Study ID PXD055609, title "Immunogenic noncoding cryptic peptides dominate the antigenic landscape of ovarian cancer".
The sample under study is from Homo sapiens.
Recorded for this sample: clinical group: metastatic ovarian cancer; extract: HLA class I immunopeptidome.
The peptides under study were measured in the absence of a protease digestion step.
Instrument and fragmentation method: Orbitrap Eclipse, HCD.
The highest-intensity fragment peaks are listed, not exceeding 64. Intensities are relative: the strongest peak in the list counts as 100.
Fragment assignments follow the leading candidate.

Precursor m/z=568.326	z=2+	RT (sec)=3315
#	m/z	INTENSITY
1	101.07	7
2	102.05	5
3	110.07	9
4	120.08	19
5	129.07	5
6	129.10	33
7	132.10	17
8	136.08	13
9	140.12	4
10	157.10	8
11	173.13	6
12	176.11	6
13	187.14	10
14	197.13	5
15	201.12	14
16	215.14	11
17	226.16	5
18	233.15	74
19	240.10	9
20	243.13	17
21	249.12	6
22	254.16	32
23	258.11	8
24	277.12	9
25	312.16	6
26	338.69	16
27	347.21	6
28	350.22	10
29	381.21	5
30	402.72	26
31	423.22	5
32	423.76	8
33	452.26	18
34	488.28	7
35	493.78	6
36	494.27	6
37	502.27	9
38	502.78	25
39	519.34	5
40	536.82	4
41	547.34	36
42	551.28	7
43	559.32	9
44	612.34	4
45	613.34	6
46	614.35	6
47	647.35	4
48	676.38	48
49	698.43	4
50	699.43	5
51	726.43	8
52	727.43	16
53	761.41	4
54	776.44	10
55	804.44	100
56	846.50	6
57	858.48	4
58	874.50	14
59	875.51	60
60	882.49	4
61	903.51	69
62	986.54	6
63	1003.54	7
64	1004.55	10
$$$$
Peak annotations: y1 +L (132.10), y2 +T (233.15), y8 (882.49), b2 +RP (254.16), b5 +PPV (547.34), b6 +E (676.38), b6²⁺ (338.69), b7 +Q (804.44), b7²⁺ (402.72), b8 +V (903.51), b8²⁺ (452.26), b9 +T (1004.55), b9²⁺ (502.78), y2-H2O (215.14), b9-H2O (986.54), b9-H2O²⁺ (493.78), b9-NH3²⁺ (494.27), a5 (519.34), a7 (776.44), a8 (875.51), prec-H2O²⁺ (559.32), int. VT-CO (173.13), int. PV (197.13), int. VT (201.12), int. EQ-H2O (240.10), int. EQ (258.11), int. PPVE (423.22), int. PPVEQ (551.28), Q immonium (101.07), E immonium (102.05)
Candidate sequences:
1. RPPPVEQVTL - secure, 99%
Formula: C51H86N14O15 | Calculated mass: 1134.6397 Da | Bond coverage: 6 of 9 | Protein match: Fas-activated serine/threonine kinase (FASTK, Q14296) | Observed mass: 1134.637 Da | Order not fixed by the main ion series: R1-P2, P3-V5